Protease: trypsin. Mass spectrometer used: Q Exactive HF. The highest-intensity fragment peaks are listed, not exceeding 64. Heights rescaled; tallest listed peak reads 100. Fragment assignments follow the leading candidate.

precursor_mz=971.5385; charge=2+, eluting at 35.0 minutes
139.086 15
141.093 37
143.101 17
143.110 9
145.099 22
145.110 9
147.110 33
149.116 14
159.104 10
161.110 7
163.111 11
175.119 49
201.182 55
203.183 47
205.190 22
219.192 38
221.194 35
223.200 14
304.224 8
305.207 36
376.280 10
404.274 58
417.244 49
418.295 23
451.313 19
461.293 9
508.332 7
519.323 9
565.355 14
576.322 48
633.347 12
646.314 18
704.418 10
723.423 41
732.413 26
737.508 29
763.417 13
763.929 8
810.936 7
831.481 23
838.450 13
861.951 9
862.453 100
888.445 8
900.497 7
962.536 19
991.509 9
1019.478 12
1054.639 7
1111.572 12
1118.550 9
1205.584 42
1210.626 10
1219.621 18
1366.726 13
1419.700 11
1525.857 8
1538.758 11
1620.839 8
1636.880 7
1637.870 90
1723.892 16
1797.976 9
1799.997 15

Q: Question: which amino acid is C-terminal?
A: Residue: lysine (K).

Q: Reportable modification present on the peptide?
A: Yes (an iTRAQ 8-plex tag on the N-terminus, carbamidomethylation on C7 and an iTRAQ 8-plex tag on K14).

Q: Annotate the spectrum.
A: y1 +K[+304.2054] = 451.313; y2 +G = 508.332; y3 +G = 565.355; y5 +GT = 723.423; y6 +D = 838.450; y8 +C[+57.0215]I = 1111.572; y9 +V = 1210.626; y11 +GV = 1366.726; y13 +GD = 1538.758; b1 +[+304.2054]-V = 404.274; b2 +G = 461.293; b3 +D = 576.322; b4 +G = 633.347; b5 +V = 732.413; b6 +V = 831.481; b7 +C[+57.0215] = 991.509; b9 +ID = 1219.621; a1 = 376.280; a5 = 704.418; intact tag = 305.207

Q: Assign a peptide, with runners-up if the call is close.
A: [+304.2054]-VGDGVVC[+57.0215]IDGTGGK[+304.2054], probability 0.90

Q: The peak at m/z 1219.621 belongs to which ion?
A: The m/z 1219.621 peak is b9, meaning the first 9 residues (VGDGVVCID), charge 1+.

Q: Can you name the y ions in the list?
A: y1, y2, y3, y5, y6, y8, y9, y11 and y13.